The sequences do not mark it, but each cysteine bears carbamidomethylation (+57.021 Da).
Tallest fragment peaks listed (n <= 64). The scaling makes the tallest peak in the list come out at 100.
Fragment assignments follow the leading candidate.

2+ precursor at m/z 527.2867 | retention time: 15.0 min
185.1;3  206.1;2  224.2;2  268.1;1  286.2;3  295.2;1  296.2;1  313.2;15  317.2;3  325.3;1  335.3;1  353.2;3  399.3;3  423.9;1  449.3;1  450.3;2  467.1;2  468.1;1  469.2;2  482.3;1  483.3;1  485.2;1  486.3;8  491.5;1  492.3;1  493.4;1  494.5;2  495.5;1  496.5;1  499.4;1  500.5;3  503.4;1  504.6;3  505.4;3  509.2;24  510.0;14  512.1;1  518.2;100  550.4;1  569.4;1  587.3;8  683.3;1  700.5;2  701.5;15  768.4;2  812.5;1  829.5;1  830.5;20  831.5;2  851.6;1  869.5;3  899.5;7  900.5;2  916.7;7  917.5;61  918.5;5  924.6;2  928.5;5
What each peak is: [(185.1, "y1"), (206.1, "b2-H2O"), (286.2, "y2"), (353.2, "b3"), (399.3, "y3"), (450.3, "b4-NH3"), (467.1, "b4"), (486.3, "y4"), (518.2, "p-H2O^2"), (587.3, "y5"), (701.5, "y6"), (830.5, "y7"), (831.5, "y7 M+1"), (869.5, "b8"), (899.5, "y8-H2O"), (917.5, "y8"), (918.5, "y8 M+1")]
Interpretation: K[Label:13C(6)15N(2)]SENTSITR[Label:13C(6)15N(4)] (confident)
Share of listed intensity explained: 68%; Backbone bonds with an ion: 8 of 8; From protein: ATP-dependent Clp protease ATP-binding subunit ClpX (clpX, A6QHK8); Species: Staphylococcus aureus; Observed mass: 1052.559 Da

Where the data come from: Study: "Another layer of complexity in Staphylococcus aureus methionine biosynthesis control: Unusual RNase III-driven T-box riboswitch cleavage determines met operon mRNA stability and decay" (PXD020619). Sample source (organism): Staphylococcus aureus subsp. aureus str. Newman. For digestion, trypsin was used. Peptides were fragmented with CID. Fragment m/z values are accurate only to about 0.5.